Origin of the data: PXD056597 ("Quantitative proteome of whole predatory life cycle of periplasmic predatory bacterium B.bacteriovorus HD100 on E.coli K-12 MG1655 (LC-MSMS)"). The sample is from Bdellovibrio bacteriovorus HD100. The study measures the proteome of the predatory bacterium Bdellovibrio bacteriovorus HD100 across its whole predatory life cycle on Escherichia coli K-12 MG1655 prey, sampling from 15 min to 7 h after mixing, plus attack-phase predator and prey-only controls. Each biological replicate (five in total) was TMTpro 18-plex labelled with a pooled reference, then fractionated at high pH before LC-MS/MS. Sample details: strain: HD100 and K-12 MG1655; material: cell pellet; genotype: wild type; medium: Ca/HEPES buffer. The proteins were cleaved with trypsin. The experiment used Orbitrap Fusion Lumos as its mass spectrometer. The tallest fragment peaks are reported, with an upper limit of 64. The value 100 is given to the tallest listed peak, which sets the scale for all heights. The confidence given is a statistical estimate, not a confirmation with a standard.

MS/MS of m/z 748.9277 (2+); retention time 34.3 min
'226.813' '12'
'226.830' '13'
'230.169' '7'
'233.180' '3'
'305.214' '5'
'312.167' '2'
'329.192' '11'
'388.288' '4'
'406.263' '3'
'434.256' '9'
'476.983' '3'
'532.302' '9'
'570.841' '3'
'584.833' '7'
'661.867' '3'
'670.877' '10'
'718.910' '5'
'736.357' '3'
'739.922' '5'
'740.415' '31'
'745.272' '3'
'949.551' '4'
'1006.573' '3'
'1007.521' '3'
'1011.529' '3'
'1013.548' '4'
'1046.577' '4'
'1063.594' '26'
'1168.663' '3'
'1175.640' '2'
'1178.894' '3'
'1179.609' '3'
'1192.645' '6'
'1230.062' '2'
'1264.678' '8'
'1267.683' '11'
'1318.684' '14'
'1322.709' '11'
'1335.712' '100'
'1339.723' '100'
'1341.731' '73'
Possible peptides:
1) [TMTpro]-EGGGMK[TMTpro]PGR (99%)
Modifications: a TMTpro tag on the N-terminus and a TMTpro tag on K6
Matched intensity: 24%
Cleavages seen: 6 of 8
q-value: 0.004
Neutral mass: 1495.841 Da
Order taken from the database: G4-M5, P7-G8
What each peak is:
m/z 305.214: whole tag
m/z 312.167: y3-NH3
m/z 329.192: y3
m/z 406.263: a1
m/z 434.256: b1
m/z 532.302: y8^2
m/z 584.833: b6^2
m/z 661.867: b8^2
m/z 736.357: b5
m/z 739.922: p-H2O^2
m/z 740.415: p-NH3^2
m/z 949.551: y6
m/z 1006.573: y7
m/z 1046.577: y8-NH3
m/z 1063.594: y8
m/z 1168.663: b6